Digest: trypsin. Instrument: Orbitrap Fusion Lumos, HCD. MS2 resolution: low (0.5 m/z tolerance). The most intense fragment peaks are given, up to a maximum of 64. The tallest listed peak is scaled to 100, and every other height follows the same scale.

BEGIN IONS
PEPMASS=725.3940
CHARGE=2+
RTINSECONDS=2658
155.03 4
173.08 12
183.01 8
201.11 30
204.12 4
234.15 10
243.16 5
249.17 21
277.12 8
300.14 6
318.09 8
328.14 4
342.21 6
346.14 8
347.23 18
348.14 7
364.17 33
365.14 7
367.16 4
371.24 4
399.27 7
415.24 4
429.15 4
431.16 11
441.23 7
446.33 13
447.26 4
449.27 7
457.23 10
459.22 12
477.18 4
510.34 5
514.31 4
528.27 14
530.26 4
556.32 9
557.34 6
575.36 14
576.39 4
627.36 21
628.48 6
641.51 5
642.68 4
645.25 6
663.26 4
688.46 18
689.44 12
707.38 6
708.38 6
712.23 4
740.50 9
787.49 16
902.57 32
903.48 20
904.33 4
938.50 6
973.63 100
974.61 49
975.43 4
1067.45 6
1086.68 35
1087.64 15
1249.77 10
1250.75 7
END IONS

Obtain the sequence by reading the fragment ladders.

In neutral form, the 2+ precursor at m/z 725.3940 has a mass of 1448.773 Da.

y series (read from the C-terminus; start 19.018, water plus a proton):
y2 234.15: +215.13 = a gap that fits K/Q + S, or N + T (order open)
y3 347.23: +113.08 = L/I
y4 446.33: +99.10 = V
y5 575.36: +129.03 = E
y6 688.46: +113.10 = L/I
y7 787.49: +99.03 = V
y8 902.57: +115.08 = D
y9 973.63: +71.06 = A
y10 1086.68: +113.05 = L/I
y11 1249.77: +163.09 = Y
Subtract the last y ion from the whole peptide (MH+): 200.01 = a gap that fits A + E, or C + P, or L/I + S, or T + V (order open)

The b-ion series, read from the N-terminus, with a start of 1.007 (one proton):
b2 201.11: +200.10 = a gap that fits A + E, or C + P, or L/I + S, or T + V (order open)
b3 364.17: +163.06 = Y
b4 477.18: +113.01 = L/I
b 663.26: +186.08 = a gap that fits W, or A + D, or E + G, or S + V (order open)

These singly charged ions give only part of the sequence: [gap 200.10]YLADVLEVL[gap 215.13]. Each L may be isoleucine.

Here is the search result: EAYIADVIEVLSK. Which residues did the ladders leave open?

200.10 = EA (calculated 200.080)
215.13 = SK (calculated 215.127)
Calculated mass 1448.776 Da; observed 1448.773 Da.

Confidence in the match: 99%
Assigned peaks: 173.08 = a2+, 183.01 = b2-H2O+, 201.11 = b2+, 234.15 = y2+, 346.14 = b3-H2O+, 347.23 = y3+, 364.17 = b3+, 365.14 = b3+ isotope, 446.33 = y4+, 447.26 = y4+ isotope, 449.27 = a4+, 459.22 = b4-H2O+, 477.18 = b4+, 530.26 = b5-H2O+, 575.36 = y5+, 576.39 = y5+ isotope, 645.25 = b6-H2O+, 663.26 = b6+, 688.46 = y6+, 787.49 = y7+, 902.57 = y8+, 903.48 = y8+ isotope, 973.63 = y9+, 974.61 = y9+ isotope, 1086.68 = y10+, 1087.64 = y10+ isotope, 1249.77 = y11+, 1250.75 = y11+ isotope